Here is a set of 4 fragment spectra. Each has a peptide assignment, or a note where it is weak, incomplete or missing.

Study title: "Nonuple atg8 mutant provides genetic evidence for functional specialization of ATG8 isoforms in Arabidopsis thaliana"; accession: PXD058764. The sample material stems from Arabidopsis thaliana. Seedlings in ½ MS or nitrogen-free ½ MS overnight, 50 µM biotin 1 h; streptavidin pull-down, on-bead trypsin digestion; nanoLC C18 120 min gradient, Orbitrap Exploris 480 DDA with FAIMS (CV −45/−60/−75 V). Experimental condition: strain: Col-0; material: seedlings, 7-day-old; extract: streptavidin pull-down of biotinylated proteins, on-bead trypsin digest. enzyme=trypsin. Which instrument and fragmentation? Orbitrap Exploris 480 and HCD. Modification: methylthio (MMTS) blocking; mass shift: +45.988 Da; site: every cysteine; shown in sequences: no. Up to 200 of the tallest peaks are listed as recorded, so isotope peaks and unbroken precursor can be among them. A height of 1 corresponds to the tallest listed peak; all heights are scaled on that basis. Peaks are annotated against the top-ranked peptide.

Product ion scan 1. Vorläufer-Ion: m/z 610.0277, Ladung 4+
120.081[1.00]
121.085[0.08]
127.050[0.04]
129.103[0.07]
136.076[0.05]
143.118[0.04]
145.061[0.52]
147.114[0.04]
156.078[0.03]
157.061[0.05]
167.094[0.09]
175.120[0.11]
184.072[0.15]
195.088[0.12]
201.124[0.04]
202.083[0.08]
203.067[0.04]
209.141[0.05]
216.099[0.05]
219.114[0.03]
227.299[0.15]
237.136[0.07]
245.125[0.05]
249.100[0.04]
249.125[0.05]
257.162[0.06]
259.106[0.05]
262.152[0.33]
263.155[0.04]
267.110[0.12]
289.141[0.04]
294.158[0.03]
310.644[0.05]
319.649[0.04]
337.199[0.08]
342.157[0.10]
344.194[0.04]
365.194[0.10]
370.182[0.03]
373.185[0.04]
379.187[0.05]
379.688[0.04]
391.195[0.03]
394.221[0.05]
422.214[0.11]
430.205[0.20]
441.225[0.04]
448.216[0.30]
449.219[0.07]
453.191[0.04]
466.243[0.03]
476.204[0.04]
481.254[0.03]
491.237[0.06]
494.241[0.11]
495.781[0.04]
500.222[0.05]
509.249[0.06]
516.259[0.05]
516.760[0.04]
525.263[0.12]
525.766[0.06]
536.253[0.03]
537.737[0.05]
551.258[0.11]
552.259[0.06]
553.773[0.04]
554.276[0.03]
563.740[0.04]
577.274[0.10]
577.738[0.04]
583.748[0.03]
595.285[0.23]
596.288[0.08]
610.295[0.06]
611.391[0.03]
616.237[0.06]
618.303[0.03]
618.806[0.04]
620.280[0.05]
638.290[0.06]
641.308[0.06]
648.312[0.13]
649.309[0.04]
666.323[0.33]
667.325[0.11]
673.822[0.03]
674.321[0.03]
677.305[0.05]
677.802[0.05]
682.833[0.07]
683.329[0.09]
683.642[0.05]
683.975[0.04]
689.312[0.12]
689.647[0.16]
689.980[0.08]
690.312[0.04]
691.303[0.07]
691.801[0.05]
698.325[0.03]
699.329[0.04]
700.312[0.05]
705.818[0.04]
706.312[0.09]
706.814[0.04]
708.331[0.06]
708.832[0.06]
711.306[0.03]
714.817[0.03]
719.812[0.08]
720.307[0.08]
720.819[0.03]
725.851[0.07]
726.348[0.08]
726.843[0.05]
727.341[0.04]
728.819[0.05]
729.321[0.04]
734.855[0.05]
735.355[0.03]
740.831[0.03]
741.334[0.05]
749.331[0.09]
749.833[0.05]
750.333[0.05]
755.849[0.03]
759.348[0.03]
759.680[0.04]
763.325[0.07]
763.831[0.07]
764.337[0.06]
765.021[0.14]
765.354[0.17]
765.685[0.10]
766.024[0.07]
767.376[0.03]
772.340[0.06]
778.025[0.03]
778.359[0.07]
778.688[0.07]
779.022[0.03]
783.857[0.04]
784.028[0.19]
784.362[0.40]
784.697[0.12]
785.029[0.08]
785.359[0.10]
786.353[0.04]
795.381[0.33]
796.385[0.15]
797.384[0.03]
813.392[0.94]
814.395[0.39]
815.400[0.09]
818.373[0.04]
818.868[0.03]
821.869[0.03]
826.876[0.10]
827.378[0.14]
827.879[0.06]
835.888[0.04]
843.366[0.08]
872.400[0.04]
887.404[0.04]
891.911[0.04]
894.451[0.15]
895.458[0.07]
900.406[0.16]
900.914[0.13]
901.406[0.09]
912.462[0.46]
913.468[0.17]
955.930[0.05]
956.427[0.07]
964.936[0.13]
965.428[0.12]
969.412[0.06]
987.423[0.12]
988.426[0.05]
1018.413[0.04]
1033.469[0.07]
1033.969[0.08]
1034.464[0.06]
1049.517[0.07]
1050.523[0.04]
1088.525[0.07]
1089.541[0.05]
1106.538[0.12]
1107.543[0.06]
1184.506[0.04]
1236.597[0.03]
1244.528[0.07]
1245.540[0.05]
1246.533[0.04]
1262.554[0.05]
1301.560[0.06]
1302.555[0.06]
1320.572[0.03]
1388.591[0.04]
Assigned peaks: y1 (175.120) | y2 (262.152) | y3 (391.195) | y4 (448.216) | y5 (595.285) | y6 (666.323) | y7 (813.392) | y8 (912.462) | y9 (1049.517) | y9²⁺ (525.263) | y10 (1106.538) | y10²⁺ (553.773) | y13²⁺ (725.851) | y15²⁺ (826.876) | y16²⁺ (900.406) | y17²⁺ (964.936) | y18²⁺ (1033.469) | y18³⁺ (689.312) | y21³⁺ (765.021) | y22³⁺ (784.028) | b2 (145.061) | b3 (202.083) | b4 (259.106) | b6 (509.249) | b7 (638.290) | b7²⁺ (319.649) | b9 (872.400) | b10 (987.423) | b12 (1184.506) | b14 (1388.591) | b15²⁺ (763.325) | y2-NH3 (245.125) | y3-H2O (373.185) | y4-H2O (430.205) | y4-NH3²⁺ (216.099) | y5-H2O (577.274) | y5-H2O²⁺ (289.141) | y6-H2O (648.312) | y7-H2O (795.381) | y8-H2O (894.451) | y9-H2O²⁺ (516.259) | y10-H2O (1088.525) | y11-H2O²⁺ (618.303) | y15-NH3²⁺ (818.373) | y17-H2O²⁺ (955.930) | y17-NH3²⁺ (956.427) | b2-H2O (127.050) | b3-H2O (184.072) | b6-H2O (491.237) | b7-H2O (620.280) | b7-H2O²⁺ (310.644) | b10-H2O (969.412) | b12-H2O²⁺ (583.748) | a6 (481.254) | a7 (610.295) | internal-GH-CO (167.094) | internal-GH (195.088) | internal-SD (203.067) | internal-HV-CO (209.141) | internal-FA (219.114) | internal-HV (237.136) | internal-HE-H2O (249.100) | internal-HE (267.110) | internal-GHV (294.158) | internal-FGH (342.157) | internal-GGIH (365.194) | internal-FGHV (441.225) | Imm-F (120.081) | Imm-F M+1 (121.085) | y2 M+1 (263.155) | y4 M+1 (449.219) | y9-H2O²⁺ M+1 (516.760) | y9²⁺ M+1 (525.766) | y10²⁺ M+1 (554.276) | y5 M+1 (596.288) | y11-H2O²⁺ M+1 (618.806) | y6 M+1 (667.325) | y18³⁺ M+1 (689.647) | y18³⁺ M+2 (689.980) | y18³⁺ M+3 (690.312) | y13²⁺ M+1 (726.348) | y13²⁺ M+2 (726.843) | y13²⁺ M+3 (727.341) | b15²⁺ M+1 (763.831) | b15²⁺ M+2 (764.337) | y21³⁺ M+1 (765.354) | y21³⁺ M+2 (765.685) | y21³⁺ M+3 (766.024) | y22³⁺ M+1 (784.362) | y22³⁺ M+2 (784.697) | y22³⁺ M+3 (785.029) | y7-H2O M+1 (796.385) | y7-H2O M+2 (797.384) | y7 M+1 (814.395) | y7 M+2 (815.400) | y15-NH3²⁺ M+1 (818.868) | y15²⁺ M+1 (827.378) | y15²⁺ M+2 (827.879) | y8-H2O M+1 (895.458) | y16²⁺ M+1 (900.914) | y8 M+1 (913.468) | b10 M+1 (988.426) | y18²⁺ M+1 (1033.969) | y18²⁺ M+2 (1034.464) | y9 M+1 (1050.523) | y10 M+1 (1107.543)
Best match: SGGGIHEFSDS[-18.0106]QFGHVFAFGESR, 55%; else SGGGIHEFS[-18.0106]DSQFGHVFAFGESR, 15%; else SGGGIHEFSD[-18.0106]SQFGHVFAFGESR, 10%
Too few site-determining ions to place the modification firmly.

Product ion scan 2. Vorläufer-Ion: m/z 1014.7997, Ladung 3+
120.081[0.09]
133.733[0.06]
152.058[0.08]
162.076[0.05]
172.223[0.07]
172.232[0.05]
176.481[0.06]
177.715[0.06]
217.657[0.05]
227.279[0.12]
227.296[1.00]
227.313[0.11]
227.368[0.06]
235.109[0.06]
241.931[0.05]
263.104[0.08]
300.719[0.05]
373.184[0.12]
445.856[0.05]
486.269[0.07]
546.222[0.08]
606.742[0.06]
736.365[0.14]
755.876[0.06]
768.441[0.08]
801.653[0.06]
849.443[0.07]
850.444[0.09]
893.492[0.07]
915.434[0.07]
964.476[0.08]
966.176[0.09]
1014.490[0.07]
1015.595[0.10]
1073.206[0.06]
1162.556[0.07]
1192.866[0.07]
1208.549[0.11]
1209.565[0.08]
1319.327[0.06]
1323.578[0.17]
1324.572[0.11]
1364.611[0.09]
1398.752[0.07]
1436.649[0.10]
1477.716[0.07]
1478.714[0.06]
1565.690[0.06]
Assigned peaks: y3 (373.184) | y4 (486.269) | y6 (736.365) | y7 (849.443) | y8 (964.476) | y10 (1208.549) | y11 (1323.578) | y12 (1436.649) | y13 (1565.690) | b2 (263.104) | b12 (1364.611) | b13 (1477.716) | b5-H2O (546.222) | a2 (235.109) | Imm-F (120.081) | y11 M+1 (1324.572) | b13 M+1 (1478.714)
Best match: DFETAIQHYSTAIEIDDEDISYLTN[-17.0265]R, 40%

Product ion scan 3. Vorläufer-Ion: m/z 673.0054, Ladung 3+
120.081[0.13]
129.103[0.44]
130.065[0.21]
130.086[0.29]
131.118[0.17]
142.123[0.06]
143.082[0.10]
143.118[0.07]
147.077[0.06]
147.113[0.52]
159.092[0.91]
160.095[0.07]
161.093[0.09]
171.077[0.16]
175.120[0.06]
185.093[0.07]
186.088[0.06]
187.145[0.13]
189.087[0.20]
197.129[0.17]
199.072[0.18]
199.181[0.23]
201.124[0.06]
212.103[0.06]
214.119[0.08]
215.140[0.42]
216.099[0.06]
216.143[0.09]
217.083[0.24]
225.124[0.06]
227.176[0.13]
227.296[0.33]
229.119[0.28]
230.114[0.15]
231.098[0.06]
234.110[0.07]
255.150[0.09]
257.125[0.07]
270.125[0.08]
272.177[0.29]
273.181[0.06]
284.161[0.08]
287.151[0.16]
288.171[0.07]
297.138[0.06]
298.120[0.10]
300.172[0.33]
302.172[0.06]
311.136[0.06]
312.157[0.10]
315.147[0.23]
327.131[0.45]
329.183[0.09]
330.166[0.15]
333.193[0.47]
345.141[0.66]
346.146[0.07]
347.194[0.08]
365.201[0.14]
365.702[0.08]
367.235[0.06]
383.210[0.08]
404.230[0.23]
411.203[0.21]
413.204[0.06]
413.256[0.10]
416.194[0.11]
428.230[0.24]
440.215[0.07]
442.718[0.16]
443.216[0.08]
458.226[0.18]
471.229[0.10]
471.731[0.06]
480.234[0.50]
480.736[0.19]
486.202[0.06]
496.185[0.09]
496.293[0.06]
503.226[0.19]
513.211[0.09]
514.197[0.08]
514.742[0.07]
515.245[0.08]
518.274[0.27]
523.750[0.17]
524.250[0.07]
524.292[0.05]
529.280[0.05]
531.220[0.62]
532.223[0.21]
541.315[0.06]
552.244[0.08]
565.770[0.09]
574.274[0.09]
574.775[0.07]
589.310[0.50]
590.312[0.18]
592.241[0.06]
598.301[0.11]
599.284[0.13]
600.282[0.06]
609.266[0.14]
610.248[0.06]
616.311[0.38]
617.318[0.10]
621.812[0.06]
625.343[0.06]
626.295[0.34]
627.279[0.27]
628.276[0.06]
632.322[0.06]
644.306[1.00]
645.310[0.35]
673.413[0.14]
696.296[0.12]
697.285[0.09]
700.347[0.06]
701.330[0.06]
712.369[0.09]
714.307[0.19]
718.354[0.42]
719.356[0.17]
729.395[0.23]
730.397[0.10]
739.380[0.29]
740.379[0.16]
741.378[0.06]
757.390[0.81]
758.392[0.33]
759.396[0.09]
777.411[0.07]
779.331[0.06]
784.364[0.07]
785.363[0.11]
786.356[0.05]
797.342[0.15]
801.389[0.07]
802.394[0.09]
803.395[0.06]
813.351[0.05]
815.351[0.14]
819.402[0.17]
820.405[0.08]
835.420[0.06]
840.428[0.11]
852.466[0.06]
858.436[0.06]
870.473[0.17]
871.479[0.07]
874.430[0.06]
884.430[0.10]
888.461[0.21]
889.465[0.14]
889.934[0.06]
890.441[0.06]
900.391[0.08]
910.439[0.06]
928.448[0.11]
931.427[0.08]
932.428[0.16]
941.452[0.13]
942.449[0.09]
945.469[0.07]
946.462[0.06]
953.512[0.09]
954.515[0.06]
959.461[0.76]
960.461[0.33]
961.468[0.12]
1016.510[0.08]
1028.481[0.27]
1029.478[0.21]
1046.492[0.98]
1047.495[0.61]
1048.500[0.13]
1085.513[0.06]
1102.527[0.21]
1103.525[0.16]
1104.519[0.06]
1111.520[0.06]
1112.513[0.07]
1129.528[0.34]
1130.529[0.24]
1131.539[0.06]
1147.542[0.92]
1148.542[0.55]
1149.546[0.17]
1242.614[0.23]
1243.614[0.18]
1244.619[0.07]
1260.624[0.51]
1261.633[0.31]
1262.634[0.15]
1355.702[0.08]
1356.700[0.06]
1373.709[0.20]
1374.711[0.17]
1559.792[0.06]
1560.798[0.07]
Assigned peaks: y1 (147.113) | y2 (333.193) | y3 (404.230) | y4 (518.274) | y5 (589.310) | y6 (718.354) | y7 (819.402) | b3 (329.183) | b4 (440.215) | b5 (626.295) | b6 (739.380) | b7 (852.466) | b8 (953.512) | y1-H2O (129.103) | y1-NH3 (130.086) | y6-H2O (700.347) | y6-NH3 (701.330) | y7-H2O (801.389) | y9-H2O (959.461) | y9-H2O²⁺ (480.234) | y10-H2O (1046.492) | y10-H2O²⁺ (523.750) | y11-H2O (1147.542) | y11-H2O²⁺ (574.274) | y12-H2O (1260.624) | y13-H2O (1373.709) | y14-H2O (1559.792) | b3-NH3 (312.157) | b5-NH3 (609.266) | a5 (598.301) | internal-ANA (257.125) | internal-LTS-H2O (284.161) | internal-LTS (302.172) | internal-NTQ[-17.0265] (327.131) | internal-Q[-17.0265]WL (411.203) | internal-WLL (413.256) | internal-NTQ[-17.0265]W (513.211) | internal-Q[-17.0265]WLL (524.292) | Imm-W (159.092) | Imm-W M+1 (160.095) | y9-H2O²⁺ M+1 (480.736) | y10-H2O²⁺ M+1 (524.250) | y11-H2O²⁺ M+1 (574.775) | y5 M+1 (590.312) | y6 M+1 (719.356) | b6 M+1 (740.379) | b6 M+2 (741.378) | y7 M+1 (820.405) | b8 M+1 (954.515) | y9-H2O M+1 (960.461) | y9-H2O M+2 (961.468) | y10-H2O M+1 (1047.495) | y10-H2O M+2 (1048.500) | y11-H2O M+1 (1148.542) | y11-H2O M+2 (1149.546) | y12-H2O M+1 (1261.633) | y12-H2O M+2 (1262.634) | y13-H2O M+1 (1374.711) | y14-H2O M+1 (1560.798)
Best match: INTQ[-17.0265]WLLTSGTTEANAWK, 40%; else IN[-17.0265]TQWLLTSGTTEANAWK, 30%
Too few site-determining ions to place the modification firmly.

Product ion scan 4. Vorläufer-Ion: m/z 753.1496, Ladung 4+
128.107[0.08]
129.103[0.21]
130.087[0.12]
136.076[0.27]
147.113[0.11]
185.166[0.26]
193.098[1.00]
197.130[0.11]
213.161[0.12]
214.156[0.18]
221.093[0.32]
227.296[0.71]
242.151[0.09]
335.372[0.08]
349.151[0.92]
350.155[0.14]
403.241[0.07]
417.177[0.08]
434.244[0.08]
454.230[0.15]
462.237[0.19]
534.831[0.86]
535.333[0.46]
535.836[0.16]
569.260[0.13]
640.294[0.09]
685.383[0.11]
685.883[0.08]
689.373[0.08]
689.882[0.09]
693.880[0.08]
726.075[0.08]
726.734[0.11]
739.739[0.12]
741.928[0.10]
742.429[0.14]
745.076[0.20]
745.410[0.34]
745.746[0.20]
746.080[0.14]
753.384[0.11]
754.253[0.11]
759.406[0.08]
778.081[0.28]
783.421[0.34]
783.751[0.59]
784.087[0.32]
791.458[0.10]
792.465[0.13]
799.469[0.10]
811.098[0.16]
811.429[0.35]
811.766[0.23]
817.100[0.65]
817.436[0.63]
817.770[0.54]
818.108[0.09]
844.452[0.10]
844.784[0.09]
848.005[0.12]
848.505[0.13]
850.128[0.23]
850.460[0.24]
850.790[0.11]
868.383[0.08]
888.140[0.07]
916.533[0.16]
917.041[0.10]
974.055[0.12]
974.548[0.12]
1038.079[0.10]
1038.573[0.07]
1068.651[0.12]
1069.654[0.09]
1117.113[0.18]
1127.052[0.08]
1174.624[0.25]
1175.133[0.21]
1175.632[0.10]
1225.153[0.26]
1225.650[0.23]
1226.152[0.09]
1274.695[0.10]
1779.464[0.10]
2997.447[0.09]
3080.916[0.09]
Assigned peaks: y1 (147.113) | y8 (799.469) | y10 (1068.651) | y10²⁺ (534.831) | y12²⁺ (685.383) | y13²⁺ (741.928) | y14²⁺ (791.458) | y15²⁺ (848.005) | y16²⁺ (916.533) | y18²⁺ (1038.079) | y19³⁺ (726.075) | y20²⁺ (1117.113) | y20³⁺ (745.076) | y21²⁺ (1174.624) | y21³⁺ (783.421) | y22²⁺ (1225.153) | y22³⁺ (817.100) | y23²⁺ (1274.695) | y23³⁺ (850.128) | b2 (221.093) | b3 (349.151) | b4 (462.237) | y1-H2O (129.103) | y1-NH3 (130.087) | a2 (193.098) | a4 (434.244) | internal-IV-CO (185.166) | internal-IV (213.161) | internal-QI-CO (214.156) | internal-QI (242.151) | Imm-Y (136.076) | b3 M+1 (350.155) | y10²⁺ M+1 (535.333) | y10²⁺ M+2 (535.836) | y12²⁺ M+1 (685.883) | y13²⁺ M+1 (742.429) | y20³⁺ M+1 (745.410) | y20³⁺ M+2 (745.746) | y20³⁺ M+3 (746.080) | y21³⁺ M+1 (783.751) | y21³⁺ M+2 (784.087) | y22³⁺ M+1 (817.436) | y22³⁺ M+2 (817.770) | y22³⁺ M+3 (818.108) | y15²⁺ M+1 (848.505) | y23³⁺ M+1 (850.460) | y23³⁺ M+2 (850.790) | y16²⁺ M+1 (917.041) | y18²⁺ M+1 (1038.573) | y10 M+1 (1069.654) | y21²⁺ M+1 (1175.133) | y21²⁺ M+2 (1175.632) | y22²⁺ M+1 (1225.650) | y22²⁺ M+2 (1226.152)
Best match: GYQIVTN[+0.9840]GTENHLVLWDLRPLGLTGNK, 98%
Chemical formula: C135H213N37O41; Calculated monoisotopic mass: 3008.5720 Da; Explained intensity: 75%; Cleavages seen: 16 of 26; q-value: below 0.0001; Order not fixed by the main ion series: G1-Y2, E10-N11, W16-D17, L18-R19, P20-N26